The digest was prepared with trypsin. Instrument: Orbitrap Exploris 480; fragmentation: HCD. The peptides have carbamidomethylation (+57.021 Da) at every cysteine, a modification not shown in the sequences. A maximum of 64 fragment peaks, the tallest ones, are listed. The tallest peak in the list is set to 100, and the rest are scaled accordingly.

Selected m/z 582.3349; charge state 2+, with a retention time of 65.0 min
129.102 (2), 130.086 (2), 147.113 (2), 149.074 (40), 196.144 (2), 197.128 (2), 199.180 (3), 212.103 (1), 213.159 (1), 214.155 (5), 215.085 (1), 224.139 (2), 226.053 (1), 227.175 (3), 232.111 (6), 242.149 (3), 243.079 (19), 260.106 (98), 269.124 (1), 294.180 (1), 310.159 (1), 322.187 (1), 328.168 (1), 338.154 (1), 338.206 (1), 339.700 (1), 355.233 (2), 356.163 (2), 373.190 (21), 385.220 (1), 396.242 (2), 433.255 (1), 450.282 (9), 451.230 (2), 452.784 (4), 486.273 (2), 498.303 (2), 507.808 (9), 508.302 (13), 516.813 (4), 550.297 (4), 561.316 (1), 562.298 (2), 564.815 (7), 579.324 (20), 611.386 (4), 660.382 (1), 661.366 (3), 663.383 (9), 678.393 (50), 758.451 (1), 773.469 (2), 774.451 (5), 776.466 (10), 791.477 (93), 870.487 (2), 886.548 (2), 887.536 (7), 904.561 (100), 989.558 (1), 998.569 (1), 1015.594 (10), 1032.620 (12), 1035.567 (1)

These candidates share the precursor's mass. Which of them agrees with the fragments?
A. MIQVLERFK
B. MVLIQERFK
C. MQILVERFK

Select C (MQILVERFK). Matched ions (b and y): 10 for A, 7 for B and 16 for C.

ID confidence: 99%
Explained peaks: 147.11 is y1; 294.18 is y2; 450.28 is y3; 579.32 is y4; 678.39 is y5; 339.70 is y5^2; 791.48 is y6; 396.24 is y6^2; 904.56 is y7; 452.78 is y7^2; 1032.62 is y8; 516.81 is y8^2; 260.11 is b2; 373.19 is b3; 486.27 is b4; 870.49 is b7; 129.10 is y1-H2O; 130.09 is y1-NH3; 433.26 is y3-NH3; 561.32 is y4-H2O; 562.30 is y4-NH3; 660.38 is y5-H2O; 661.37 is y5-NH3; 773.47 is y6-H2O; 774.45 is y6-NH3; 886.55 is y7-H2O; 887.54 is y7-NH3; 1015.59 is y8-NH3; 507.81 is y8-H2O^2; 508.30 is y8-NH3^2; 243.08 is b2-NH3; 356.16 is b3-NH3; 232.11 is a2; 199.18 is internal-IL-CO; 213.16 is internal-LV; 214.16 is internal-QI-CO; 227.18 is internal-IL; 242.15 is internal-QI; 355.23 is internal-QIL; 385.22 is internal-VER; 498.30 is internal-LVER